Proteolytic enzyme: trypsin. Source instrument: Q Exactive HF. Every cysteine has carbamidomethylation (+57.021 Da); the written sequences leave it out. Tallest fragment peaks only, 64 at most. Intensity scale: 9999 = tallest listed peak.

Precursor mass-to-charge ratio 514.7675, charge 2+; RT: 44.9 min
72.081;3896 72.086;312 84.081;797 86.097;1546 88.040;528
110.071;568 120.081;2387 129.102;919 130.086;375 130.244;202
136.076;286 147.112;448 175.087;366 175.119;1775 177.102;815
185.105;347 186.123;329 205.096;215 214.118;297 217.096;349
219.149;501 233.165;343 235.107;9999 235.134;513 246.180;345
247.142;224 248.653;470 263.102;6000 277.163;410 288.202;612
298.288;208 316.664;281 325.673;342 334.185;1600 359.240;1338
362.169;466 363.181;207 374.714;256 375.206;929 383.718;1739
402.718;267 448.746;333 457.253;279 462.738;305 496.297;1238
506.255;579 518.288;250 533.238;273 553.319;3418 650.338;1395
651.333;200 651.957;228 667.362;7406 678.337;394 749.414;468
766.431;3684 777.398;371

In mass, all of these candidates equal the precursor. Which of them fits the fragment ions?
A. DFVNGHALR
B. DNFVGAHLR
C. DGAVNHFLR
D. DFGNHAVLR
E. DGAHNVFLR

DFVNGHALR, listed as A.

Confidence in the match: 99%
Fragment assignments: 235.107 [a(2)] | 667.362 [y(6)] | 263.102 [b(2)] | 72.081 [Imm-V] | 766.431 [y(7)] | 553.319 [y(5)] | 120.081 [Imm-F] | 175.119 [y(1)] | 383.718 [y(7)++] | 334.185 [y(6)++] | 86.097 [Imm-L/I] | 650.338 [y(6)-NH3] | 359.240 [y(3)] | 496.297 [y(4)] | 375.206 [y(7)-NH3++] | 288.202 [y(2)] | 506.255 [p-NH3++] | 110.071 [Imm-H] | 88.040 [a(1)] | 219.149 [internal FV-CO] | 248.653 [y(4)++] | 362.169 [b(3)] | 277.163 [y(5)++] | 325.673 [y(6)-NH3++] | 186.123 [internal VN-CO] | 214.118 [internal VN] | 457.253 [y(8)++] | 533.238 [b(5)] | 247.142 [internal FV]